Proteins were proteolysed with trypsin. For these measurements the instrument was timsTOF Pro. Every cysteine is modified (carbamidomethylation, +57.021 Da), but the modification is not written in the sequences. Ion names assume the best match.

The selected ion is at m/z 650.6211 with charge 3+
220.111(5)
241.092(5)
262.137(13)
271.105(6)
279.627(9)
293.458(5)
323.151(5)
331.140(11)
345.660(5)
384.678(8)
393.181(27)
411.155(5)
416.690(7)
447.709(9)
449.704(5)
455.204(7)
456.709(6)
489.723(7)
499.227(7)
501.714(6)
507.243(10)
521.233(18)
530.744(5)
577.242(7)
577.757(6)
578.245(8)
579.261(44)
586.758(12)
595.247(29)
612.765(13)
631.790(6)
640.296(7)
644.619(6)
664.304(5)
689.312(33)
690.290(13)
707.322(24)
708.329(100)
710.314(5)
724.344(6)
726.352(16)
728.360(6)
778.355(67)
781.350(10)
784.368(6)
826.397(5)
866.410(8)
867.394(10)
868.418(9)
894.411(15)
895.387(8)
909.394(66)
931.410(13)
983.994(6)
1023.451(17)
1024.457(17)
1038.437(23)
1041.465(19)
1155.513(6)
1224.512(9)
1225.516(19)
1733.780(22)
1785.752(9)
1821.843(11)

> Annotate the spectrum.
mz,ion
262.137,y2
393.181,y3
579.261,y4
707.322,y5
778.355,y6
909.394,y7
455.204,y7++
1038.437,y8
1224.512,y9
612.765,y9++
1733.780,y14
867.394,y14++
726.352,b7
456.709,b8++
1041.465,b9
521.233,b9++
586.758,b10++
689.312,y5-H2O
690.290,y5-NH3
595.247,b6-H2O
708.329,b7-H2O
894.411,b8-H2O
447.709,b8-H2O++
1023.451,b9-H2O
577.757,b10-H2O++
1225.516,b11-H2O
1785.752,b15-H2O
644.619,prec-H2O+++
1024.457,b9-H2O M+1

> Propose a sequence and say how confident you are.
ESTGHTLWEMAQWMDK (99%)